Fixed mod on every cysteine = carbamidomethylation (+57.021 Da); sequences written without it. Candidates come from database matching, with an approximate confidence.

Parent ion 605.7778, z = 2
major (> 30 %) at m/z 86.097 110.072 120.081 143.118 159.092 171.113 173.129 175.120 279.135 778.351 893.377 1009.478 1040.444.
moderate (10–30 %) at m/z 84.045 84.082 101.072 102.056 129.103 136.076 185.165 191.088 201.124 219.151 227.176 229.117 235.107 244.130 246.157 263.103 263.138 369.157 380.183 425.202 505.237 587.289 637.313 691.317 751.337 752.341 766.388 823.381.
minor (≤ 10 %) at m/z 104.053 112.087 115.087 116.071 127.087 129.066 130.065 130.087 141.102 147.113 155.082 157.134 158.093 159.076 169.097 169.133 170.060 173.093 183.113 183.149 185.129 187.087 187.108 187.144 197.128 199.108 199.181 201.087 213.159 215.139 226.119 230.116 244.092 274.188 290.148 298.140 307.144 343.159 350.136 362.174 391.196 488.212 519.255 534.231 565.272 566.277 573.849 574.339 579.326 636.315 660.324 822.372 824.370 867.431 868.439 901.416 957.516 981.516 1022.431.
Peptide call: AVFDSWNTDR
Confidence in the match: confident
Mods: none; Elemental formula: C53H75N15O18; Calculated monoisotopic mass: 1209.5415 Da; Mass error: -0.3 ppm; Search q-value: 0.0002; Protein: Pyruvate, phosphate dikinase (ppdK, A0ABY3Z840); Protein positions: 221-230; Neutral mass: 1209.541 Da
Peak labels: Imm-R-17 (112.09), Imm-F (120.08), a2 (143.12), y1-17 (158.09), Imm-W (159.09), b2 (171.11), y1 (175.12), y2 (290.15), int(FDS) (350.14), int(VFD) (362.17), y3 (391.20), y4-17 (488.21), y4 (505.24), y5 (691.32), y6 (778.35), y7 (893.38), y8-18 (1022.43), y8 (1040.44)

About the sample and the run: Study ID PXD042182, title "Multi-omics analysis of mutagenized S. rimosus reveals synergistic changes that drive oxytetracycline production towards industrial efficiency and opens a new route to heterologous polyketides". The sample analysed here came from Streptomyces rimosus subsp. rimosus. The proteins had been digested by trypsin. MS used: Q Exactive HF. Fragment peaks have been charge-reduced to 1+ wherever their charge could be determined.